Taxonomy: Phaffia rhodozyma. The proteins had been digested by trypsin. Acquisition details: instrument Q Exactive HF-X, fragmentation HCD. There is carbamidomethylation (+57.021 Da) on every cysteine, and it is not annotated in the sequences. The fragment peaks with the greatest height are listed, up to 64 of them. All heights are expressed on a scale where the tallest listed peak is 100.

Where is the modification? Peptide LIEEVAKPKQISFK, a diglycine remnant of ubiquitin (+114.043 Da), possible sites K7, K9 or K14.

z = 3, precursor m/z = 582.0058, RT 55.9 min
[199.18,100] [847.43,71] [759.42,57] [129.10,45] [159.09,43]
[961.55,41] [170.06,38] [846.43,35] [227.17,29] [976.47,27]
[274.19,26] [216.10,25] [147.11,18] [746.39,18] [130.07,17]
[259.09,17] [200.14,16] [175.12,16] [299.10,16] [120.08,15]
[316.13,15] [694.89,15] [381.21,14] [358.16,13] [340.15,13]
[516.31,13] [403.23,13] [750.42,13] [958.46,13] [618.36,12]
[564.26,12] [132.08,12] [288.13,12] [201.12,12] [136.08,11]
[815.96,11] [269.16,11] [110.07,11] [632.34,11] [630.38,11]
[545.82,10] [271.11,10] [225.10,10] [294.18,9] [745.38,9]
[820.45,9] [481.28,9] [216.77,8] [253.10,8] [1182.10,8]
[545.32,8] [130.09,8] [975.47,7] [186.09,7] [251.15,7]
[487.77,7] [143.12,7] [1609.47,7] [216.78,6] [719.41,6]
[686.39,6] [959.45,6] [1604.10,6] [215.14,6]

Compatible with y7(2+) at 481.28 and y7 at 961.55: K9. Not compatible: K7. The ion evidence from y1 at 147.11, y2 at 294.18 and y3 at 381.21 matches a modified K9 and not a modification on K14. It sits on K9: LIEEVAKPK(+114.04)QISFK.

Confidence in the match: 99%
Assigned peaks:
y1 +K: 147.11
y2 +F: 294.18
y3 +S: 381.21
y7: 961.55
y7(2+): 481.28
y8(2+) +K: 545.32
y10(2+) +VA: 630.38
y11(2+) +E: 694.89
y12(2+) +E: 759.42
y13(2+) +I: 815.96
b2 +LI: 227.17
y1-H2O: 129.10
y1-NH3: 130.09
y11-NH3(2+): 686.39
y12-H2O(2+): 750.42
a2: 199.18
int(EEV-H2O): 340.15
int(EEV): 358.16
imm F: 120.08
y8(2+)+i: 545.82